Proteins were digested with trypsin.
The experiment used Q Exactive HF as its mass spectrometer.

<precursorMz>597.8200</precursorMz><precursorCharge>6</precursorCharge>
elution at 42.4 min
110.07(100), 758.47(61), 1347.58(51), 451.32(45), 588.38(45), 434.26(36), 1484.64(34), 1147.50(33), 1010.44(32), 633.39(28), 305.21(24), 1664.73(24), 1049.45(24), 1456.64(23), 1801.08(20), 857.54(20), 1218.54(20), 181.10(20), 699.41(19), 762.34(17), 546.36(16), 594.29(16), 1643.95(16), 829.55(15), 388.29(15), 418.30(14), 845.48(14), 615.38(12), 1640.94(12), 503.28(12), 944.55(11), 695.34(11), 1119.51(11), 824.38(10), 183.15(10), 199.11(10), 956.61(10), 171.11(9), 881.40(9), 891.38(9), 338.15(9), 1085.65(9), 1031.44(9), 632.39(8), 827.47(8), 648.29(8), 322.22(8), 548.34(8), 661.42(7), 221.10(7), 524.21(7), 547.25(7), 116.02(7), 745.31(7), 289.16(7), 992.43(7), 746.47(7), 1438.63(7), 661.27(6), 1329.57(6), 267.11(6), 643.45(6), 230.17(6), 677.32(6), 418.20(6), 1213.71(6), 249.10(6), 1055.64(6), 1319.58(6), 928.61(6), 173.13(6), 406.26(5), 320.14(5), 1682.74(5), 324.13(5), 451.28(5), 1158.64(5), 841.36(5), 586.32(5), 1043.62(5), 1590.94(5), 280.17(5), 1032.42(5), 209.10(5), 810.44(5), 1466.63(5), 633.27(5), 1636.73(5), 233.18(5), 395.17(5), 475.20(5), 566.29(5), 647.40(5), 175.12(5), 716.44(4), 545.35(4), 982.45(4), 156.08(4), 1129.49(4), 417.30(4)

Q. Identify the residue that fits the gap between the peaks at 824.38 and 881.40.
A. Spacing 57.02 -> glycine (G), residue mass 57.02.

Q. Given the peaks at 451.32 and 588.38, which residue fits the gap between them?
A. Peak-to-peak difference 137.06; matches histidine (H), residue mass 137.06.

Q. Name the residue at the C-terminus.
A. That is lysine (K).

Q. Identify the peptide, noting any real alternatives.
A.
  (+304.21)-EC(+57.02)TEGEHAEHPTVPLK(+304.21)DVVEQHK(+304.21) - almost certain

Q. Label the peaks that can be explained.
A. y1 at 451.32; y2 at 588.38; y3 at 716.44; y4 at 845.48; y5 at 944.55; y6 at 1043.62; y7 at 1158.64; y8 at 1590.94; y10 at 1801.08; b1 at 434.26; b2 at 594.29; b3 at 695.34; b4 at 824.38; b5 at 881.40; b6 at 1010.44; b7 at 1147.50; b8 at 1218.54; b9 at 1347.58; b10 at 1484.64; b12 at 1682.74; y3-NH3 at 699.41; y4-H2O at 827.47; b3-H2O at 677.32; b6-H2O at 992.43; b7-H2O at 1129.49; b9-H2O at 1329.57; b10-H2O at 1466.63; b12-H2O at 1664.73; a1 at 406.26; a2 at 566.29; a6 at 982.45; a7 at 1119.51; a9 at 1319.58; a10 at 1456.64; internal PT-CO at 171.11; internal PT-H2O at 181.10; internal PT at 199.11; internal HA at 209.10; internal EH-H2O at 249.10; internal EH at 267.11; internal EHA-H2O at 320.14; internal GEH at 324.13; internal EHA at 338.15; internal EQH at 395.17; internal HAEH at 475.20; internal K(+304.21)D at 548.34; internal PLK(+304.21) at 643.45; internal K(+304.21)DV at 647.40; internal LK(+304.21)D at 661.42; internal K(+304.21)DVV at 746.47; internal PLK(+304.21)D at 758.47; internal PLK(+304.21)DV at 857.54; internal PLK(+304.21)DVV at 956.61; imm(H) at 110.07; intact tag at 305.21

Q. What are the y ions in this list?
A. y1, y2, y3, y4, y5, y6, y7, y8 and y10.